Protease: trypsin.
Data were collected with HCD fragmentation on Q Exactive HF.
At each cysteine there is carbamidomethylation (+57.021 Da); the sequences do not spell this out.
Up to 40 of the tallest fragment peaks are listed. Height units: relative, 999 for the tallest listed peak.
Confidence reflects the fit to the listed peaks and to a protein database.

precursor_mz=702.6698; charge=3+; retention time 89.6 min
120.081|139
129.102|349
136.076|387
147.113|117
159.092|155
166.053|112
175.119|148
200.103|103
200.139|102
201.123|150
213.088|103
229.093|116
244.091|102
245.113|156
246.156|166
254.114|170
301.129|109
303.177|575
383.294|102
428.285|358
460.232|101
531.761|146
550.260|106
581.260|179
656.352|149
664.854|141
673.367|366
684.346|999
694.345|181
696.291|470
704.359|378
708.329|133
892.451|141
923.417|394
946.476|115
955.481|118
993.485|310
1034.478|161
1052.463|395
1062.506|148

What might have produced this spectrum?
YHGGVGLPSSVENIDYDQR (confidence 0.99)

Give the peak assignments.
175.12: y1 | 303.18: y2 | 696.29: y5 | 923.42: y7 | 1052.46: y8 | 301.13: b2 | 684.35: b7 | 656.35: a7 | 244.09: int(EN) | 136.08: immonium Y

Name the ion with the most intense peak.
m/z 684.346 = b7; the first 7 residues (YHGGVGL), charge 1+.